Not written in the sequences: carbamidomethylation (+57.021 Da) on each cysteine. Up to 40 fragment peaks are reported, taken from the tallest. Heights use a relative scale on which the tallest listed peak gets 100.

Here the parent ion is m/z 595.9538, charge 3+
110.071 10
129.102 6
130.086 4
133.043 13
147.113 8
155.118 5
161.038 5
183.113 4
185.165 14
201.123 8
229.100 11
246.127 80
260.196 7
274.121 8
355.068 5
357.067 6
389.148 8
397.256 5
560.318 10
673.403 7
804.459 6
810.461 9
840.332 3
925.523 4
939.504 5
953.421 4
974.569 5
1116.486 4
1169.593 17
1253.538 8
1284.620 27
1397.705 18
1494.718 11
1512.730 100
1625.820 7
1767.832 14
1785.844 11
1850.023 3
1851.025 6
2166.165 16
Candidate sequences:
1. CIDLDTEEHIYHLK, very strong, 99%
Modifications: only the fixed ones
Chemical formula: C78H120N20O26S
Error: -0.4 ppm
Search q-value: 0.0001
Stretches of unproven order: T6-E7
Peak labels: [(110.07, "immonium H"), (129.10, "y1-H2O"), (130.09, "y1-NH3"), (133.04, "a1"), (147.11, "y1"), (246.13, "a2"), (260.20, "y2"), (274.12, "b2"), (389.15, "b3"), (397.26, "y3"), (560.32, "y4"), (673.40, "y5"), (810.46, "y6"), (939.50, "y7"), (1169.59, "y9"), (1284.62, "y10"), (1397.71, "y11"), (1494.72, "y12-H2O"), (1512.73, "y12"), (1625.82, "y13"), (1785.84, "p")]

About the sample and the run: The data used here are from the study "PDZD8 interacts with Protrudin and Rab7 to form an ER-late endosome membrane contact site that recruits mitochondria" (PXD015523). organism=Homo sapiens. Sample details: strain: HCT116; material: cells; treatment: DSP crosslinking; extract: immunoprecipitation, on-bead tryptic digest. Proteolysis: trypsin. The instrument was Q Exactive Plus. Peaks come from MaxQuant's processed lists, in which most multiply charged fragments are given as 1+.